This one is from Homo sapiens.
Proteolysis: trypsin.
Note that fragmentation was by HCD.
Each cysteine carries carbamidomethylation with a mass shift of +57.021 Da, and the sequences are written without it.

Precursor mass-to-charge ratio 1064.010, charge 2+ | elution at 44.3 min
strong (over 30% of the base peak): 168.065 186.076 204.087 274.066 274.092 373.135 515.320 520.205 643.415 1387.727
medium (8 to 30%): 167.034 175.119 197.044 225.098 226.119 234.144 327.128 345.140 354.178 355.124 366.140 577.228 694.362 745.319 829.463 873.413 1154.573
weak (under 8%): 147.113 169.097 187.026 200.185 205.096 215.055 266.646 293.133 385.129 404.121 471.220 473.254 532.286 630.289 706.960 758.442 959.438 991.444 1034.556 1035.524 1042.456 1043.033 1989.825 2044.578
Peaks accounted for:
| m/z | ion |
|---|---|
| 147.11 | y1 |
| 234.14 | y2 |
| 515.32 | y5 |
| 643.42 | y6 |
| 758.44 | y7 |
| 1034.56 | y9 |
| 1387.73 | y12 |
| 694.36 | y12^2 |
| 274.07 | b2 |
| 373.14 | b3 |
| 520.21 | b4 |
| 577.23 | b5 |
| 355.12 | b3-H2O |
| 345.14 | a3 |
| 169.10 | int PA |
| 205.10 | int FG |
| 226.12 | int PQ |
| 354.18 | int PQQ |
| 630.29 | int PQQFE |
| 745.32 | int PQQFED |
Proposed peptide: [Carbamyl]-DDVFGYPQQFEDKPALSK
Chance of being right: 0.99
Mods: carbamylation on the N-terminus | Molecular formula: C96H139N23O32 | Theoretical neutral mass: 2125.9956 Da | Share of listed intensity explained: 53% | Cleavages seen: 11 of 17 | Species: Homo sapiens | Precursor neutral mass: 2126.005 Da | Order not fixed by the main ion series: D1-D2, P7-Q9, F10-E11, P14-L16